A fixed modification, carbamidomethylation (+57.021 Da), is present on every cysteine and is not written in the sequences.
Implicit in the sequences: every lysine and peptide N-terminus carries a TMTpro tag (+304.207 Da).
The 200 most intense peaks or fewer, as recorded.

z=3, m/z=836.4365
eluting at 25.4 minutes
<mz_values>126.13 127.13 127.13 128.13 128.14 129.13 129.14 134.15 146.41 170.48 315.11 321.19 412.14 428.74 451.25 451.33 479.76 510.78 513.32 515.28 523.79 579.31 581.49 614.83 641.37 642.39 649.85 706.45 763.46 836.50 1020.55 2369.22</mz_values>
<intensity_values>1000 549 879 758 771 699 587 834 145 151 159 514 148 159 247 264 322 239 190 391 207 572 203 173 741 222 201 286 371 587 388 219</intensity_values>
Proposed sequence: AHQPYGAQACVPCGPGTK
How sure: 99%
Mass error: +6.8 ppm | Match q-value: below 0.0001 | Residues whose order the peaks leave open: A1-H2, P4-Y5, C10-V11, P12-C13, P15-T17
Peaks accounted for:
y1: 451.33
y4: 706.45
y5: 763.46
y7: 1020.55
y7++: 510.78
b2: 513.32
b3: 641.37
b3++: 321.19
b5++: 451.25
b6++: 479.76
b7++: 515.28
b8++: 579.31
b9++: 614.83
reporter: 126.13
reporter: 127.13
reporter: 127.13
reporter: 128.13
reporter: 128.14
reporter: 129.13
reporter: 129.14
reporter: 134.15

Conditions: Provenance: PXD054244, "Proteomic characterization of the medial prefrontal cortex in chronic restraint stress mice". The biological source of the sample is Mus musculus. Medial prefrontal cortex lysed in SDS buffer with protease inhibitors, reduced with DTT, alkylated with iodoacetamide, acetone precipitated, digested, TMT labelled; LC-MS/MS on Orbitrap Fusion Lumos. Recorded for this sample: material: medial prefrontal cortex. Digestion protease: trypsin. Data acquired on Orbitrap Fusion Lumos.